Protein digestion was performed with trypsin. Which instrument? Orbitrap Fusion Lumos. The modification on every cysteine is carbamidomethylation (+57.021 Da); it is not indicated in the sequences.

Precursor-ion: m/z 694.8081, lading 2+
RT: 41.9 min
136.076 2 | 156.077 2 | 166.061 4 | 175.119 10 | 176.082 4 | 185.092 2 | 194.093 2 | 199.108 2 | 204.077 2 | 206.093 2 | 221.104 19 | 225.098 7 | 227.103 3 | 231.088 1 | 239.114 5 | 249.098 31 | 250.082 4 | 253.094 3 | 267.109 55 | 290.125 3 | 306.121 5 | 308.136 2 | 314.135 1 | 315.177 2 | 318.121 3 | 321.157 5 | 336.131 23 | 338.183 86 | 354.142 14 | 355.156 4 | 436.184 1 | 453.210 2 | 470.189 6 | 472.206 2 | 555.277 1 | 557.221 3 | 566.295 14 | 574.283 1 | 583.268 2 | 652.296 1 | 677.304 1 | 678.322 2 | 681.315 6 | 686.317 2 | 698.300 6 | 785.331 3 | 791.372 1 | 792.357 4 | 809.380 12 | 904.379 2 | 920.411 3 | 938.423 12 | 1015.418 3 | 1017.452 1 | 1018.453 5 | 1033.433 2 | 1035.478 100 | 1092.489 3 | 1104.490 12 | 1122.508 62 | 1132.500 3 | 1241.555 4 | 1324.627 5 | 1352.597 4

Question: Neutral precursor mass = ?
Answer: 1387.602 Da, where the mass equals 2 times (m/z − 1.00728).

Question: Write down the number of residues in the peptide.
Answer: Residues: 11.

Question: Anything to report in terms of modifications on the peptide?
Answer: Nope.

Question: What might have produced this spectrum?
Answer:
- EHSPEQDLDYR	very strong, 99%

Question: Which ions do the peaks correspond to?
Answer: 175.12 y_1, 338.18 y_2, 453.21 y_3, 566.30 y_4, 681.32 y_5, 809.38 y_6, 938.42 y_7, 1035.48 y_8, 1122.51 y_9, 267.11 b_2, 354.14 b_3, 321.16 y_2-NH3, 436.18 y_3-NH3, 791.37 y_6-H2O, 792.36 y_6-NH3, 920.41 y_7-H2O, 1018.45 y_8-NH3, 1104.49 y_9-H2O, 1241.56 y_10-H2O, 249.10 b_2-H2O, 336.13 b_3-H2O, 1033.43 b_9-H2O, 239.11 a_2, 185.09 int SP, 199.11 int PE-CO, 225.10 int HS, 227.10 int PE, 314.14 int SPE, 470.19 int PEQD, 472.21 int QDLD, 698.30 int PEQDLD, 136.08 Imm-Y

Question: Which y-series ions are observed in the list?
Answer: y1, y2, y3, y4, y5, y6, y7, y8 and y9.

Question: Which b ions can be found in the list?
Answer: b2 and b3.